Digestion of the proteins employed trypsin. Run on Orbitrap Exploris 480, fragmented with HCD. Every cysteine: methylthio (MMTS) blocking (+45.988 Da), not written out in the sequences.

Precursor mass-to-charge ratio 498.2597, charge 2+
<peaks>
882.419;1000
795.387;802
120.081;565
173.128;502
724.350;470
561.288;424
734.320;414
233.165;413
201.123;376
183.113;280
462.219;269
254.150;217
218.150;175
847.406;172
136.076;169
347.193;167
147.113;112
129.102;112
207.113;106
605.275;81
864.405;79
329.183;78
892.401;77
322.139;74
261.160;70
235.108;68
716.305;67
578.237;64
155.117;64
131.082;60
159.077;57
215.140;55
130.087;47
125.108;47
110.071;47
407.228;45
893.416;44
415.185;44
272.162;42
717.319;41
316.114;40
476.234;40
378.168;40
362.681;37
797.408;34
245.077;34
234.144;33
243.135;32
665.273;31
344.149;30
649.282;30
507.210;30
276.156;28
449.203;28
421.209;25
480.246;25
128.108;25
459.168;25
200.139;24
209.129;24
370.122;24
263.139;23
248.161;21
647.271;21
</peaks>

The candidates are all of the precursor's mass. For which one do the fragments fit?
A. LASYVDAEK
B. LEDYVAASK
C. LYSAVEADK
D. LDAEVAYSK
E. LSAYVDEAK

Choice E, LSAYVDEAK.

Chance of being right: 0.99
Matched peaks: 882.419 y8, 795.387 y7, 173.128 a2, 724.350 y6, 561.288 y5, 201.123 b2, 183.113 b2-H2O, 462.219 y4, 254.150 b3-H2O, 218.150 y2, 136.076 Y immonium, 347.193 y3, 147.113 y1, 129.102 y1-H2O, 207.113 AY-CO internal, 864.405 y8-H2O, 329.183 y3-H2O, 322.139 SAY internal, 235.108 AY internal, 131.082 SA-CO internal, 159.077 SA internal, 130.087 y1-NH3, 415.185 VDEA internal, 272.162 b3, 316.114 DEA internal, 378.168 YVD internal, 362.681 y6²⁺, 245.077 DE internal, 507.210 YVDE internal, 449.203 AYVD internal, 421.209 SAYV internal, 200.139 y2-H2O, 263.139 YV internal
Probably mixed in: FLEEEAEK/2 at m/z 497.74, with 261.160 b2, 276.156 y2, 476.234 y4, 605.275 y5, 734.320 y6, 847.406 y7